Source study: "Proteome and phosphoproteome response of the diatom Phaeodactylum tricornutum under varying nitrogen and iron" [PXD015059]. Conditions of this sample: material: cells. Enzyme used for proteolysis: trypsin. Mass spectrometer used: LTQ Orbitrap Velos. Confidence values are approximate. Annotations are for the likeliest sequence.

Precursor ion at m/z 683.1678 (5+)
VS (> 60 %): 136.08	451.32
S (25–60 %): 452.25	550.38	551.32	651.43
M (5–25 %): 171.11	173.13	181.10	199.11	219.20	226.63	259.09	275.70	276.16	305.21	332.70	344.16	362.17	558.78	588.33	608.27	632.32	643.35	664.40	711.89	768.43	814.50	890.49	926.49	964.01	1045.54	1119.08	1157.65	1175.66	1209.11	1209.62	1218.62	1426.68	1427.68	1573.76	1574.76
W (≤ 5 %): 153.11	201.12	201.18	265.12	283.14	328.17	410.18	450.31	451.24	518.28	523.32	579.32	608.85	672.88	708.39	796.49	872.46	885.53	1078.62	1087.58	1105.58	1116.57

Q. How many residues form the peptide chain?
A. Length: 22 residues.

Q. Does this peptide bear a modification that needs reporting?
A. Yes, list an iTRAQ 8-plex tag on the N-terminus, oxidation on M1, oxidation on M13 and an iTRAQ 8-plex tag on K22.

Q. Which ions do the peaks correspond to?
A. y1 at 451.32, y2 at 550.38, y2++ at 275.70, y3 at 651.43, y4 at 814.50, y6 at 1078.62, y7 at 1175.66, y7++ at 588.33, b1 at 452.25, b2 at 551.32, b3 at 664.40, b5 at 926.49, b9++ at 711.89, b10++ at 768.43, b12++ at 890.49, b13++ at 964.01, b14++ at 1045.54, b15++ at 1119.08, y4-H2O at 796.49, y7-H2O at 1157.65, y7-H2O++ at 579.32, b17-H2O++ at 1209.11, a2 at 523.32, internal PT-CO at 171.11, internal TV-CO at 173.13, internal PT-H2O at 181.10, internal PT at 199.11, internal TV at 201.12, internal TY at 265.12, internal PTY-H2O at 344.16, internal PTY at 362.17, Imm-Y at 136.08, cleaved tag at 305.21, b17-H2O++ isotope at 1209.62

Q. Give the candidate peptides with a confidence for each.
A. [+304.2054]-M[+15.9949]VLFDLFVHLPFM[+15.9949]YFPTYYTVK[+304.2054]
Certainty: very strong

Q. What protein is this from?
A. Uncharacterized protein (PTTT1_LOCUS48312, A0A8J9SEJ9), residues 172 to 193.